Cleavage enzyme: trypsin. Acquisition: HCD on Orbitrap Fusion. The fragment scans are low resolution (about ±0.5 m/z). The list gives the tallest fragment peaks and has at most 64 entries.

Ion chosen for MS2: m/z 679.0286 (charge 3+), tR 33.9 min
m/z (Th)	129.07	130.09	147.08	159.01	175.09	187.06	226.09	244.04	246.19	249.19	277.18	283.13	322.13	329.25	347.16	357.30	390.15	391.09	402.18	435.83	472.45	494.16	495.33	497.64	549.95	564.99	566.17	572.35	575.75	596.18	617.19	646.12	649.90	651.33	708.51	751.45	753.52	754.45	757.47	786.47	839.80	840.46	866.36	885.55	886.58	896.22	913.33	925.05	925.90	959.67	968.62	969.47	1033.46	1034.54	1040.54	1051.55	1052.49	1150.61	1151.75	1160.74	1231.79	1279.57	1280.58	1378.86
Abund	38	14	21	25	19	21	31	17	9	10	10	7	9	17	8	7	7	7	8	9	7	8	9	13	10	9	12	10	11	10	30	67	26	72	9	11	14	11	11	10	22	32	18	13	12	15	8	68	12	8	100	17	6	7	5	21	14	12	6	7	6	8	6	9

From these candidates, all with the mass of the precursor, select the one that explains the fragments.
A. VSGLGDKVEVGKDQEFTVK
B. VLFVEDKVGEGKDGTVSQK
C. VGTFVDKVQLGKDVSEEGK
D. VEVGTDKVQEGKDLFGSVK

Choose A, VSGLGDKVEVGKDQEFTVK. Tally of matched b and y ions: 22 for A, 5 for B, 4 for C and 5 for D.

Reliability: 99%
Peak labels: 968.62 is y18²⁺, 925.05 is y17²⁺, 646.12 is y18³⁺, 129.07 is y1-H2O, 226.09 is b3-H2O, 617.19 is y17³⁺, 159.01 is a2, 839.80 is y15²⁺, 187.06 is b2, 147.08 is y1, 1051.55 is y9, 866.36 is y7, 244.04 is b3, 1052.49 is y9 M+1, 885.55 is b9, 1150.61 is y10, 575.75 is y10²⁺, 751.45 is y6, 246.19 is y2, 1279.57 is y11, 959.67 is y18-H2O²⁺, 347.16 is y3, 494.16 is y4, 1034.54 is y9-NH3, 357.30 is b4, 1033.46 is y9-H2O, 1280.58 is y11 M+1, 1151.75 is y10 M+1